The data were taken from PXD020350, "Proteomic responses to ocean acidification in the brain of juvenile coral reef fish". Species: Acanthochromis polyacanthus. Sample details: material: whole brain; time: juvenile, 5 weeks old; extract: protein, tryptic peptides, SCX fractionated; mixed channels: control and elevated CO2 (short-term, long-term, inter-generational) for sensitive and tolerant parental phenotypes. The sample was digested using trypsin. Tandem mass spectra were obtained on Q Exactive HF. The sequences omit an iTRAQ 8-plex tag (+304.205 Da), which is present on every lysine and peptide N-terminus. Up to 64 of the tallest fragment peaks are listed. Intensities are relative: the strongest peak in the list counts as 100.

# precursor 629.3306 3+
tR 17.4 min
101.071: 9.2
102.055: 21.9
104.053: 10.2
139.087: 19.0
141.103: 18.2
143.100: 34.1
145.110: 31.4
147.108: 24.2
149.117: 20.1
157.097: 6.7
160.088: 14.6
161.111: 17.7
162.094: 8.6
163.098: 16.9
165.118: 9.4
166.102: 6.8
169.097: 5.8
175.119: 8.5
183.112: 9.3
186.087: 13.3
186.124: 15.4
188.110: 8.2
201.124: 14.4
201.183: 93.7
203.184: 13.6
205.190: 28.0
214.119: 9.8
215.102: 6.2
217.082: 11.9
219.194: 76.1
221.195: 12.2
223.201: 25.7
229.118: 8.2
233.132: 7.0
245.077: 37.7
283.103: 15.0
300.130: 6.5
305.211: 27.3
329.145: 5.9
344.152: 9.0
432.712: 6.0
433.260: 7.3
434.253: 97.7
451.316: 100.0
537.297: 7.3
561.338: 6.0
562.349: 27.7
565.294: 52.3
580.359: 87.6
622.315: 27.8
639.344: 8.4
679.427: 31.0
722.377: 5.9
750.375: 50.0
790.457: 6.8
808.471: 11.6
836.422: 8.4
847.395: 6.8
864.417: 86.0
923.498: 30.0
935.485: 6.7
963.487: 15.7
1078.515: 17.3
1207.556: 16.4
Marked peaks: 101.071 = imm(Q), 102.055 = imm(E), 104.053 = imm(M), 186.087 = int. GQ, 186.124 = int. NV-CO, 201.124 = int. EV-CO, 214.119 = int. NV, 215.102 = int. VD, 217.082 = int. DE-CO, 229.118 = int. EV, 245.077 = int. DE, 300.130 = int. GQN, 305.211 = tag ion, 329.145 = int. NVD, 434.253 = b1, 451.316 = y1, 537.297 = a2, 562.349 = y2-H2O, 565.294 = b2, 580.359 = y2, 622.315 = b3, 679.427 = y3, 722.377 = a4, 750.375 = b4, 790.457 = y4-H2O, 808.471 = y4, 836.422 = a5, 847.395 = b5-NH3, 864.417 = b5, 923.498 = y5, 935.485 = a6, 963.487 = b6, 1078.515 = b7, 1207.556 = b8
Peptide: EMGQNVDEVEK
ID confidence: 0.99
Formula: C65[13C]14H132N20[15N]2O28S; Monoisotopic mass: 1884.9713 Da; Explained intensity: 61%; Bonds covered: 10 of 10; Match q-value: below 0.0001; From protein: Spectrin beta chain (A0A3Q1EEU2); Measured neutral mass: 1884.970 Da